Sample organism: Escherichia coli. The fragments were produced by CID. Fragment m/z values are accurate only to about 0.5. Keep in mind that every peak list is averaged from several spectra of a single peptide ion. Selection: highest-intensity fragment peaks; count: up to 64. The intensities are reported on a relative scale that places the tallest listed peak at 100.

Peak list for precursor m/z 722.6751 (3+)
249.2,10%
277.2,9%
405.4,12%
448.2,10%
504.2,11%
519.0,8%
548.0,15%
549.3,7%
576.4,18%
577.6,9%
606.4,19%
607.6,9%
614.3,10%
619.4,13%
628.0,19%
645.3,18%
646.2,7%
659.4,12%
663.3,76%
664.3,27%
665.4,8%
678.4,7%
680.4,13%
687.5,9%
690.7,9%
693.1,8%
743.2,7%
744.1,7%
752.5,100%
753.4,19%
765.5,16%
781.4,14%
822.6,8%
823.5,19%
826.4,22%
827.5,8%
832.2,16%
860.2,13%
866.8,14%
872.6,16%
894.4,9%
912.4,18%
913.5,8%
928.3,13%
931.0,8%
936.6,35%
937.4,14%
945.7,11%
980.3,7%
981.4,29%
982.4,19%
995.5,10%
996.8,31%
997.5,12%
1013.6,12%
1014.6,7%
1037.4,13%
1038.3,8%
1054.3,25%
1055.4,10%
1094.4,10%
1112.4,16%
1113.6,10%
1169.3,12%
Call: YIQVC(cam)TFTVGGNYGGTC(cam)LR
Certainty: confident, 99%
Runners-up: none
Modifications: carbamidomethylation on C5 and carbamidomethylation on C17; Elemental formula: C94H144N26O29S2; Explained intensity: 62%; Bond coverage: 13 of 18; Protein match: Bifunctional glutathionylspermidine synthetase/amidase (gss, P0AES0); Residues: 580-598
Assignments: 448.2 y3 +C(cam)LR | 549.3 y4 +T | 606.4 y5 +G | 663.3 y6 +G | 826.4 y7 +Y | 997.5 y9 +GN | 1054.3 y10 +G | 628.0 y12(2+) +TV | 832.2 y15(2+) +C(cam)TF | 945.7 y17(2+) +QV | 277.2 b2 +YI | 504.2 b4 +QV | 765.5 b6 +C(cam)T | 912.4 b7 +F | 1013.6 b8 +T | 1112.4 b9 +V | 752.5 b13(2+) | 860.2 b16(2+) +GGT | 996.8 b18(2+) +C(cam)L | 645.3 y6-H2O | 936.6 y17-H2O(2+) | 894.4 b7-H2O | 995.5 b8-H2O | 548.0 b9-H2O(2+) | 576.4 b10-H2O(2+) | 931.0 b17-H2O(2+) | 249.2 a2 | 607.6 y5 M+1 | 646.2 y6-H2O M+1 | 827.5 y7 M+1 | 913.5 b7 M+1 | 1014.6 b8 M+1 | 1055.4 y10 M+1 | 1113.6 b9 M+1